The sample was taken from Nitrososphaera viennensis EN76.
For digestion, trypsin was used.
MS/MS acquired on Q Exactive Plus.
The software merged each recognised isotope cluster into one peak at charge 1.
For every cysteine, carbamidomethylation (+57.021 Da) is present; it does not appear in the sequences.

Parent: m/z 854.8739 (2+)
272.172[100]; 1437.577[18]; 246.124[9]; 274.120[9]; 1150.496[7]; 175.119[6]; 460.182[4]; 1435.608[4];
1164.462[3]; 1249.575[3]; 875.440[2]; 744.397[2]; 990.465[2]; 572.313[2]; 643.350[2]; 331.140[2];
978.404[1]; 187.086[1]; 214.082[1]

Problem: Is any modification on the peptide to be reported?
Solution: The answer is no.

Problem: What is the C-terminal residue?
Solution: Arginine, i.e. R.

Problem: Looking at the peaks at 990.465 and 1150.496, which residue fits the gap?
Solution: Between the peaks lies a gap of 160.031, matching cysteine (C) with carbamidomethylation, for which the residue mass is 160.031.

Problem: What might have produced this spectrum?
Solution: SWGEVCDMTAGKDPR - very strong

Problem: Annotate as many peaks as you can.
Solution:
175.119 y1
272.172 y2
572.313 y5
643.350 y6
744.397 y7
875.440 y8
990.465 y9
1150.496 y10
1249.575 y11
274.120 b2
331.140 b3
460.182 b4
1437.577 b13
246.124 a2